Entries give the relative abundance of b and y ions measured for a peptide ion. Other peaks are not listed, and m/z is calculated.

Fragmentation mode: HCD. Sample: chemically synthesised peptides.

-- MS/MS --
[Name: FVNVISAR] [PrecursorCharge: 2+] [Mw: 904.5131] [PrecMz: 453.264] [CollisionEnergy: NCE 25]
质荷比	相对强度 [%]	归属
175.119	5.4	y1+
246.156	1.1	y2+
247.144	23.2	b2+
330.195	0.9	y6++
333.188	11.4	y3+
361.187	15.3	b3+
379.730	1.4	y7++
446.272	34.2	y4+
460.255	3.8	b4+
545.341	16.1	y5+
573.340	0.3	b5+
659.383	100.0	y6+
758.452	8.0	y7+

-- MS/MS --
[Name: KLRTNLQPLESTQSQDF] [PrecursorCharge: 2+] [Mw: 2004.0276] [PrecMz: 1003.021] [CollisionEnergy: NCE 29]
质荷比	相对强度 [%]	归属
166.086	3.4	y1+
242.186	0.8	b2+
281.113	3.4	y2+
398.287	5.0	b3+
409.172	6.7	y3+
476.290	0.7	b8++
496.204	8.3	y4+
499.335	1.3	b4+
532.832	1.2	b9++
597.354	4.0	b10++
613.378	4.6	b5+
624.262	6.0	y5+
640.870	1.8	b11++
691.394	2.9	b12++
725.310	4.2	y6+
726.462	13.9	b6+
755.423	14.5	b13++
798.939	9.5	b14++
812.342	5.7	y7+
854.521	100.0	b7+
862.968	20.8	b15++
920.482	49.8	b16++
938.974	1.1	y16++
941.385	3.2	y8+
951.573	2.5	b8+
1054.469	0.7	y9+
1064.657	13.4	b9+
1151.521	27.7	y10+
1193.700	19.9	b10+
1279.580	1.1	y11+
1280.732	3.5	b11+
1381.780	1.5	b12+

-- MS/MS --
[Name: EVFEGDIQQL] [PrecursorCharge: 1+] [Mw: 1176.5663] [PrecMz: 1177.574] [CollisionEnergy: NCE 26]
质荷比	相对强度 [%]	归属
229.118	9.5	b2+
260.160	23.3	y2+
376.187	12.7	b3+
388.219	45.4	y3+
501.303	10.5	y4+
505.229	20.5	b4+
562.251	22.4	b5+
616.330	2.8	y5+
677.278	96.9	b6+
790.362	100.0	b7+
802.394	23.0	y7+
918.420	69.9	b8+
949.463	42.7	y8+
1046.479	58.7	b9+

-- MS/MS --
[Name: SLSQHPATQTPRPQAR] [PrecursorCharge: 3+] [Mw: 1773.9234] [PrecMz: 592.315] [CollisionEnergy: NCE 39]
质荷比	相对强度 [%]	归属
175.119	11.0	y1+
201.123	12.8	b2+
288.155	3.1	b3+
471.267	6.8	y4+
527.791	4.6	y9++
553.273	3.0	b5+
563.310	7.1	y10++
611.836	100.0	y11++
680.366	13.5	y12++
724.421	1.8	y6+
744.395	2.5	y13++
787.911	7.3	y14++
1222.665	1.5	y11+

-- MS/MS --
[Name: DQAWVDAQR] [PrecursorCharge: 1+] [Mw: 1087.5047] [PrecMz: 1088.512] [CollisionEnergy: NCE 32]
质荷比	相对强度 [%]	归属
175.119	26.9	y1+
244.093	15.8	b2+
315.130	40.3	b3+
374.215	100.0	y3+
489.242	12.1	y4+
501.209	17.6	b4+
600.278	10.2	b5+
973.485	86.1	y8+

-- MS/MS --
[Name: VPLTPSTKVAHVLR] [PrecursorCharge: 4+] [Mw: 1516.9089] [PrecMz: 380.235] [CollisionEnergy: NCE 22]
质荷比	相对强度 [%]	归属
175.119	1.9	y1+
194.139	2.6	y3++
197.128	4.6	b2+
262.669	1.8	y4++
274.848	0.8	y7+++
288.203	5.1	y2+
298.187	1.9	y5++
308.531	0.8	y8+++
337.542	0.6	y9+++
347.722	4.3	y6++
369.893	33.3	y10+++
377.889	1.6	b11+++
387.271	7.9	y3+
403.575	16.7	y11+++
411.260	1.2	b4+
411.769	3.5	y7++
412.747	0.7	b8++
441.270	4.4	y12+++
462.293	4.7	y8++
473.621	100.0	y13+++
497.800	0.3	b10++
505.809	6.7	y9++
524.330	3.6	y4+
554.335	64.2	y10++
566.330	1.3	b11++
595.367	5.0	y5+
604.859	38.7	y11++
661.401	8.1	y12++
694.436	4.3	y6+
923.556	0.5	b9+
923.578	0.5	y8+
1010.611	0.4	y9+

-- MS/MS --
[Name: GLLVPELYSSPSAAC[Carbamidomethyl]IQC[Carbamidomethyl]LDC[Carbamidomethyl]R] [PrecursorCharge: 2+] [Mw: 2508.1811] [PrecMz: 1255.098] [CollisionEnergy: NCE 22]
质荷比	相对强度 [%]	归属
171.113	0.8	b2+
175.119	2.6	y1+
284.197	35.5	b3+
335.150	9.7	y2+
383.265	27.6	b4+
450.177	6.0	y3+
480.318	1.4	b5+
563.261	2.9	y4+
609.361	2.2	b6+
722.445	13.5	b7+
723.291	6.5	y5+
851.350	8.0	y6+
885.508	15.6	b8+
950.921	0.9	y16++
964.434	3.5	y7+
972.540	10.9	b9+
1059.572	17.7	b10+
1063.969	100.0	y18++
1113.503	15.0	y19++
1124.465	8.3	y8+
1170.045	5.3	y20++
1195.502	6.9	y9+
1243.657	0.9	b12+
1266.539	2.6	y10+
1314.694	3.6	b13+
1353.571	1.5	y11+
1385.731	4.7	b14+
1450.624	32.5	y12+
1537.656	10.9	y13+
1545.762	1.5	b15+
1624.688	13.7	y14+
1658.846	3.2	b16+
1786.904	3.1	b17+
1787.751	9.3	y15+
1900.835	2.6	y16+

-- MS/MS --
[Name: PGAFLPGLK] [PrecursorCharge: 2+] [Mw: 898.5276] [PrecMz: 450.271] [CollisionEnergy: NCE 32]
质荷比	相对强度 [%]	归属
147.113	18.4	y1+
155.081	33.6	b2+
226.119	21.6	b3+
260.197	7.3	y2+
317.218	6.9	y3+
373.187	15.9	b4+
414.271	100.0	y4+
486.271	9.9	b5+
527.355	15.3	y5+
640.345	9.4	b7+
674.424	12.4	y6+
745.461	17.1	y7+
802.482	69.3	y8+

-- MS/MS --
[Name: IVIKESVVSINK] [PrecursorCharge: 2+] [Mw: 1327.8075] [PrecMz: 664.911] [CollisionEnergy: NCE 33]
质荷比	相对强度 [%]	归属
147.113	39.5	y1+
213.160	100.0	b2+
261.156	60.5	y2+
326.244	8.9	b3+
374.240	12.3	y3+
454.339	2.4	b4+
461.272	38.8	y4+
478.295	1.6	b9++
502.293	42.8	y9++
558.835	41.9	y10++
560.340	22.5	y5+
583.381	11.4	b5+
608.369	14.4	y11++
659.409	8.0	y6+
670.413	8.7	b6+
746.441	30.4	y7+
769.482	10.2	b7+
868.550	8.5	b8+
875.483	60.6	y8+
955.582	8.0	b9+
1003.578	44.0	y9+
1068.666	1.7	b10+
1116.662	35.5	y10+
1182.709	1.6	b11+
1215.731	3.4	y11+